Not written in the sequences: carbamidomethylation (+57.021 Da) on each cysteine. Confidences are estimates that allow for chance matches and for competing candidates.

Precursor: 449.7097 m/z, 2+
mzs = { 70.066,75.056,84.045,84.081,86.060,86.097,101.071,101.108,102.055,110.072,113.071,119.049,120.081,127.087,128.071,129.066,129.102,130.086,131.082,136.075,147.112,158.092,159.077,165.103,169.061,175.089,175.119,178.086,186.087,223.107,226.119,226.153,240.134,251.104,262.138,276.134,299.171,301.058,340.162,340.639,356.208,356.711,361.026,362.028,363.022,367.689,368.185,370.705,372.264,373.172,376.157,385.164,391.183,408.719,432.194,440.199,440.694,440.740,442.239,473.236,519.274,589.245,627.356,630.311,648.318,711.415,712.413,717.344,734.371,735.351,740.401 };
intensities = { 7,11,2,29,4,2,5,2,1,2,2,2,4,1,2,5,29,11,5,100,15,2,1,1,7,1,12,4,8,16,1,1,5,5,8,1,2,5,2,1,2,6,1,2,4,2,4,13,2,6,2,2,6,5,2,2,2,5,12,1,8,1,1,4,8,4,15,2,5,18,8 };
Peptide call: YSEKEDK
Probability: 99%
Modifications: none | Elemental formula: C38H59N9O16 | Calculated mass: 897.4080 Da | Mass error: -3.5 ppm | Share of listed intensity explained: 57% | Backbone bonds with an ion: 6 of 6 | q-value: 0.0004 | Observed mass: 897.405 Da | Residues the ladder does not order: none
Assignments: 147.112 y1 | 262.138 y2 | 391.183 y3 | 519.274 y4 | 648.318 y5 | 735.351 y6 | 368.185 y6 2+ | 251.104 b2 | 129.102 y1-H2O | 130.086 y1-NH3 | 373.172 y3-H2O | 630.311 y5-H2O | 717.344 y6-H2O | 223.107 a2 | 84.045 immonium E-H2O | 84.081 immonium K-NH3 | 101.108 immonium K | 102.055 immonium E | 136.075 immonium Y

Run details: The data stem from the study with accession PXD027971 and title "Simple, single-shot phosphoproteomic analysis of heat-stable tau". Organisms in this study: Macaca mulatta and Rattus norvegicus. The sample: material: dorsolateral prefrontal cortex; time: 25.3 years of age; age group: aged; extract: heat-stable fraction, total lysate (unenriched). Protein digestion was performed with trypsin. Spectra from Q Exactive.